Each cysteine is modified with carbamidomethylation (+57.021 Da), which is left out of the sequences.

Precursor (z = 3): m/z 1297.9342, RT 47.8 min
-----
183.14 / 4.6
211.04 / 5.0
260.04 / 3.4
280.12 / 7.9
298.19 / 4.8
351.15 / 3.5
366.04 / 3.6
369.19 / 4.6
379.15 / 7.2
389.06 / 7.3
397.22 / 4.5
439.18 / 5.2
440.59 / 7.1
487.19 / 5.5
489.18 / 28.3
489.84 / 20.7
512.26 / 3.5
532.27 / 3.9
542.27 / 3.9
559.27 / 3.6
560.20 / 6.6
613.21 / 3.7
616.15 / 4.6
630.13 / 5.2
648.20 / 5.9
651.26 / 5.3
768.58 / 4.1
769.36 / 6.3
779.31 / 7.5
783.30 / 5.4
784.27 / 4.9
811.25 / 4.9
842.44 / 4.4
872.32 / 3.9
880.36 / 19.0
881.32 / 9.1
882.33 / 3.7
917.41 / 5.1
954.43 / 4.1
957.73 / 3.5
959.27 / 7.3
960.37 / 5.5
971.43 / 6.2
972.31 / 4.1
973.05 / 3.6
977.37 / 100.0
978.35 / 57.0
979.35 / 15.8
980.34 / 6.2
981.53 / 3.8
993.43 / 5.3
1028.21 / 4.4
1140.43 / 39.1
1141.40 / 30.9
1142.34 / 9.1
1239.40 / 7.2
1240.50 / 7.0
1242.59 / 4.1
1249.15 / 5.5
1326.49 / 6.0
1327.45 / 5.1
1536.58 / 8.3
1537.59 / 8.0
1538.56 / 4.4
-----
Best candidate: CVESTAYCGPPPSINNGDTTSFPLSVYPPGSTVTYR - very likely, 90%
Modified residues: only the fixed ones
Chemical formula: C170H255N43O58S2
Error: +1.0 ppm
Explained intensity: 60%
Protein: Complement factor H-related protein 5 (CFHR5, Q9BXR6)
Residues: 442-477
Organism: Homo sapiens
Order not shown by the fragments: C1-V2, S4-A6, C8-G9, P10-S21, P23-S25, G30-V33, T34-R36
Ions assigned: y9 = 977.37, y9 isotope = 978.35, y10 = 1140.43, y10 isotope = 1141.40, y9++ = 489.18, y8 = 880.36, y8 isotope = 881.32, y14 = 1536.58, y14 isotope = 1537.59, b3 = 389.06, y11 = 1239.40, y8++ = 440.59, y11 isotope = 1240.50, b6 = 648.20, y7 = 783.30, y3 = 439.18, b6-H2O = 630.13, b7 = 811.25, b9 = 1028.21, y15++ = 842.44, b2 = 260.04

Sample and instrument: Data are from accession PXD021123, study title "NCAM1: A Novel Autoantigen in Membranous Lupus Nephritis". The sample was taken from Homo sapiens. Recorded for this sample: material: frozen kidney biopsy tissue; extract: IgG co-immunoprecipitation (protein G beads). Digestion: trypsin. The instrument in this experiment was Orbitrap Fusion Lumos. The fragment scans are low resolution (about ±0.5 m/z).